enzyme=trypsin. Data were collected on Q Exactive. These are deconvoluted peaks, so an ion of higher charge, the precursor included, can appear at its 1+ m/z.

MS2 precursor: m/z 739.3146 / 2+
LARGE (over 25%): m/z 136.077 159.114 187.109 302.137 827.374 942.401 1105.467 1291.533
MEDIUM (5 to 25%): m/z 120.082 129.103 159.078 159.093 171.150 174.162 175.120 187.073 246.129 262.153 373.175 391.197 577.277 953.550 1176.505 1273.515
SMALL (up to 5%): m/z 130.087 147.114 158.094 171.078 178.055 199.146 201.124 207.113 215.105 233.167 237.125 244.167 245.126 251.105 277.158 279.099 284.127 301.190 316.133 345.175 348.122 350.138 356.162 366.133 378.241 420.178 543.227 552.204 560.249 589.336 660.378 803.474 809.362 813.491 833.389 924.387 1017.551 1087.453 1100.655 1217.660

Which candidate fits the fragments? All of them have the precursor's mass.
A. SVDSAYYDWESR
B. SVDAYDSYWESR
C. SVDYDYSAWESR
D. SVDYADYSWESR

Result: B, SVDAYDSYWESR. Matches (b and y ions) = 9 for A, 13 for B, 9 for C and 11 for D.

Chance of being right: 99%
Fragment matches: 136.077 is Imm-Y | 158.094 is y1-NH3 | 159.078 is int(DA-CO) | 159.093 is Imm-W | 159.114 is a2 | 175.120 is y1 | 187.073 is int(DA) | 187.109 is b2 | 215.105 is int(VD) | 245.126 is y2-NH3 | 251.105 is int(SY) | 262.153 is y2 | 279.099 is int(YD) | 284.127 is b3-H2O | 302.137 is b3 | 316.133 is int(WE) | 348.122 is int(YDS-H2O) | 350.138 is int(DAY) | 366.133 is int(YDS) | 373.175 is b4 | 391.197 is y3 | 560.249 is y4-NH3 | 577.277 is y4 | 809.362 is y6-H2O | 827.374 is y6 | 924.387 is y7-H2O | 942.401 is y7 | 1087.453 is b9 | 1105.467 is y8 | 1176.505 is y9 | 1273.515 is y10-H2O | 1291.533 is y10